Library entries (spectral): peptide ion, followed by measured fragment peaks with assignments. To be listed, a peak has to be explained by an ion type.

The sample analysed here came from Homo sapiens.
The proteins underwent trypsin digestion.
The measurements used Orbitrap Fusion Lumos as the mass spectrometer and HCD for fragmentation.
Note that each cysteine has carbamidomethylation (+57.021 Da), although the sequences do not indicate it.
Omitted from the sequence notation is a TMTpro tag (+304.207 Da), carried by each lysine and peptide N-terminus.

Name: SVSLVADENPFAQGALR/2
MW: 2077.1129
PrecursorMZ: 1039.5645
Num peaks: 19
175.119 47 y1
305.214 21 whole tag
392.246 69 b1
491.315 38 b2
578.349 51 b3
691.432 50 b4
790.500 60 b5
859.477 22 y8
861.539 21 b6
973.519 34 y9
974.523 36 y9+i
976.563 32 b7
1031.060 55 precursor-NH3²⁺
1102.564 87 y10
1103.566 100 y10+i
1219.649 31 b9
1288.628 50 y12
1387.696 22 y13
1587.810 32 y15
Estimated confidence: confident, 99%

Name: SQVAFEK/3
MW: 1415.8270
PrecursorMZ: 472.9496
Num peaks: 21
120.081 55 F immonium
191.118 8 int(AF-CO)
219.113 2 int(AF)
226.164 2 y1²⁺
249.123 8 int(FE-CO)
277.118 3 int(FE)
281.680 4 y2-H2O²⁺
305.215 10 whole tag
392.247 14 b1
451.321 51 y1
492.311 9 a2
502.295 10 b2-H2O
520.306 100 b2
562.353 9 y2-H2O
580.363 39 y2
591.379 14 a3
619.374 49 b3
662.417 3 a4
690.411 34 b4
727.432 28 y3
798.469 6 y4
Estimated confidence: confident, 99%

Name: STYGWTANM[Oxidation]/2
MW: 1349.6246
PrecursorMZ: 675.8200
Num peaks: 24
145.097 7 int(TA-CO)
159.092 34 W immonium
166.053 54 y1
173.092 7 int(TA)
244.108 6 int(GW)
262.086 8 y2-H2O
263.070 46 y2-NH3
280.096 63 y2
305.215 6 whole tag
334.107 18 y3-NH3
351.133 9 y3
392.247 16 b1
493.295 22 b2
628.363 14 a3
638.347 6 b3-H2O
656.358 37 b3
713.379 100 b4
871.461 55 a5
899.458 51 b5
972.511 7 a6
982.495 19 b6-H2O
1000.505 30 b6
1053.532 7 b7-H2O
1071.542 10 b7
Estimated confidence: confident, 99%